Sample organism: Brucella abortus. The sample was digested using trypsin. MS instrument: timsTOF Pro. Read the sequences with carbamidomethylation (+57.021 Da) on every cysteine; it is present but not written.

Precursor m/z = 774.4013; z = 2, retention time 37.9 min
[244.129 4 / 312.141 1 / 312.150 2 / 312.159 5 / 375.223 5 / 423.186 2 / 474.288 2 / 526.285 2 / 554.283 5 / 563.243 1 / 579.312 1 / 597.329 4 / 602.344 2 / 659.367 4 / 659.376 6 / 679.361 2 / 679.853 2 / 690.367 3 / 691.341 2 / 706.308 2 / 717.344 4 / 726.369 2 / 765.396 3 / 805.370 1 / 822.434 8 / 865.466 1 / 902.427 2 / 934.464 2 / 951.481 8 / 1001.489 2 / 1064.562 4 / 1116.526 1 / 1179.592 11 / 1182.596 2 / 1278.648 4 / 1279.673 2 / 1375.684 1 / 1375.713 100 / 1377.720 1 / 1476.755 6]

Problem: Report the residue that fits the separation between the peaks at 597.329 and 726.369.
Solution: The two peaks differ by 129.040; this matches glutamate (E), residue mass 129.043.

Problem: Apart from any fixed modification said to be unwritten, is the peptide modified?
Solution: No, nothing to report.

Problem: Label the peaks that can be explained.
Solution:
375.223,y3+ +DKL
474.288,y4+ +V
602.344,y5+ +Q
659.376,y6+ +G
822.434,y7+ +Y
951.481,y8+ +E
1064.562,y9+ +L
1179.592,y10+ +D
1278.648,y11+ +V
1375.713,y12+ +P
1476.755,y13+ +T
597.329,b6+
726.369,b7+ +E
934.464,y8-NH3+
679.361,y12-H2O++
679.853,y12-NH3++
579.312,b6-H2O+
765.396,p-H2O++
244.129,int(DK)
554.283,int(PVDLE)
717.344,int(PVDLEY)

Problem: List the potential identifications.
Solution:
#1 ATPVDLEYGQVDKL (confidence 99%)

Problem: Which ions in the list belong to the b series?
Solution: b6 and b7.

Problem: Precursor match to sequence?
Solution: The calculated value is m/z 774.4012, and the resulting error is +0.1 ppm.